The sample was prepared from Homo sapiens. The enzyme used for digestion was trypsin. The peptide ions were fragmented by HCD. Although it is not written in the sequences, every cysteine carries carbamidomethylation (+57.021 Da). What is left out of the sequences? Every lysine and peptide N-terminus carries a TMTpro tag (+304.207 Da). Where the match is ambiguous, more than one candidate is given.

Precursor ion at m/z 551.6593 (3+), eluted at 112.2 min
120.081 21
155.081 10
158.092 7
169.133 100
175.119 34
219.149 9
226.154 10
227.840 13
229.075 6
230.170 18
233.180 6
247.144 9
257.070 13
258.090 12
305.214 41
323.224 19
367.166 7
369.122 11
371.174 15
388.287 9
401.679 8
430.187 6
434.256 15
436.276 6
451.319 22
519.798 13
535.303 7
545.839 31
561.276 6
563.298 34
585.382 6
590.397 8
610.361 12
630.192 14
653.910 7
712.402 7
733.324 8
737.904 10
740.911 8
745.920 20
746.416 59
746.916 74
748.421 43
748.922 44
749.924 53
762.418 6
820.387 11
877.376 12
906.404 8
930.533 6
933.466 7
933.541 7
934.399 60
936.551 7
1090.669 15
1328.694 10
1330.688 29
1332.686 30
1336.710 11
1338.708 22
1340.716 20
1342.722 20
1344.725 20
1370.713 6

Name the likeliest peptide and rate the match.
EEPCLLKR
Confidence: 99%

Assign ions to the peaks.
305.21 (cleaved tag), 175.12 (y1), 563.30 (b2), 545.84 (y6²⁺), 434.26 (b1), 1090.67 (y6), 610.36 (y7²⁺), 820.39 (b4), 590.40 (y2-NH3), 535.30 (a2), 933.47 (b5), 158.09 (y1-NH3)

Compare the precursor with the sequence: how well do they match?
The calculated m/z equals 551.6598; accordingly, the error equals -1.0 ppm.

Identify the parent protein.
Filamin-A (FLNA, P21333), residues 1994 to 2001; number of other genes with the same peptide: 1.

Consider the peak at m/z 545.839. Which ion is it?
Ion: y6²⁺. m/z: 545.839. Corresponds to the last 6 residues (PCLLKR), charge 2+.

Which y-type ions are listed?
y1, y6 and y7.